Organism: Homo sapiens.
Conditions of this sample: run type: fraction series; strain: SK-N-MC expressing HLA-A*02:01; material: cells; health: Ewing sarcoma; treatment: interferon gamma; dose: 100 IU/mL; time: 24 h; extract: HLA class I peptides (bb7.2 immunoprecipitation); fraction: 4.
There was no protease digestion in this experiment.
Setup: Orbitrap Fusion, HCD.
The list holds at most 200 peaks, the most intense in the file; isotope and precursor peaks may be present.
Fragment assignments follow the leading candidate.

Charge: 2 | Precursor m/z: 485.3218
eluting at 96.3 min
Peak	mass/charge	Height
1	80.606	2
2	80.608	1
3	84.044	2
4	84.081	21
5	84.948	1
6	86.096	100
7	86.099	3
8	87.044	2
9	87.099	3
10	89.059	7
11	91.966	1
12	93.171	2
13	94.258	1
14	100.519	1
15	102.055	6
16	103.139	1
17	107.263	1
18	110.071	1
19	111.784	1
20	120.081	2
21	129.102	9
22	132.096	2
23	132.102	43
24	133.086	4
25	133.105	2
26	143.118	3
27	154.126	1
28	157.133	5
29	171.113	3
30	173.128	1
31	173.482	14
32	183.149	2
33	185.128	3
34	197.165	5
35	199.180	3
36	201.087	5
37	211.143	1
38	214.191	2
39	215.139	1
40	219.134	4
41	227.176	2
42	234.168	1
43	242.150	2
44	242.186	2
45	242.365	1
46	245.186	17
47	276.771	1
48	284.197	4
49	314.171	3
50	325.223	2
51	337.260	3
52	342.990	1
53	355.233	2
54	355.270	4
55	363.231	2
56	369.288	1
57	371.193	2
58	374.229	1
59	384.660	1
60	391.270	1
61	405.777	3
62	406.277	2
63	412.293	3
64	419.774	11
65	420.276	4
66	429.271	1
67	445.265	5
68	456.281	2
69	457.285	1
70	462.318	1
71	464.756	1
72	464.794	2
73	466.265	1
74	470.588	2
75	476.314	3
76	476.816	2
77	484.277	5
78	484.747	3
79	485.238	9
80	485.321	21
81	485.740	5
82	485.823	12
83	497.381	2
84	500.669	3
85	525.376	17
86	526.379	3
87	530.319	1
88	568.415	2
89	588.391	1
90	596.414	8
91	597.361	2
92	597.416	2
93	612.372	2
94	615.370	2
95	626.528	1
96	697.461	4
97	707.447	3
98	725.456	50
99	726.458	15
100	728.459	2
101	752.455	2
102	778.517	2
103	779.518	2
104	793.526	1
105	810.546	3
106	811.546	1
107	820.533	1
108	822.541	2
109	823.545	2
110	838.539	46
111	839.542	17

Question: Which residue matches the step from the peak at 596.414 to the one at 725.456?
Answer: The observed gap, 129.042, agrees with the residue mass of glutamate (E), 129.043.

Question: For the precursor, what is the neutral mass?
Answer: 968.629 Da [(m/z − 1.00728) × 2].

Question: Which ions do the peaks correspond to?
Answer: 132.102 [y1+ +L]; 245.186 [y2+ +L]; 374.229 [y3+ +E]; 445.265 [y4+ +A]; 615.370 [y6+ +GL]; 728.459 [y7+ +L]; 242.186 [b2+ +KL]; 355.270 [b3+ +L]; 412.293 [b4+ +G]; 525.376 [b5+ +L]; 596.414 [b6+ +A]; 725.456 [b7+ +E]; 363.231 [b7++]; 838.539 [b8+ +L]; 419.774 [b8++]; 227.176 [y2-H2O+]; 597.361 [y6-H2O+]; 337.260 [b3-H2O+]; 707.447 [b7-H2O+]; 820.533 [b8-H2O+]; 214.191 [a2+]; 497.381 [a5+]; 568.415 [a6+]; 697.461 [a7+]; 810.546 [a8+]; 476.314 [prec-H2O++]; 485.321 [prec++]; 143.118 [LG-CO internal]; 157.133 [LA-CO internal]; 171.113 [LG internal]; 185.128 [LA internal]; 201.087 [AE internal]; 242.150 [GLA internal]; 284.197 [LLG internal]; 314.171 [LAE internal]; 355.233 [LGLA internal]; 371.193 [GLAE internal]; 84.044 [imm(E-H2O)]; 84.081 [imm(K-NH3)]; 86.096 [imm(L/I)]; 102.055 [imm(E)]; 87.099 [imm(L/I) 13C]; 133.105 [y1+ 13C]; 420.276 [b8++ 13C]; 476.816 [prec-H2O++ 13C]; 485.823 [prec++ 13C]; 526.379 [b5+ 13C]; 597.416 [b6+ 13C]; 726.458 [b7+ 13C]; 811.546 [a8+ 13C]; 839.542 [b8+ 13C]

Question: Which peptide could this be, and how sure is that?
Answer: KLLGLAELL
Match confidence: confident

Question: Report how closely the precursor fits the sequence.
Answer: The theoretical value, m/z 485.3208, yields a relative error of +2.1 ppm.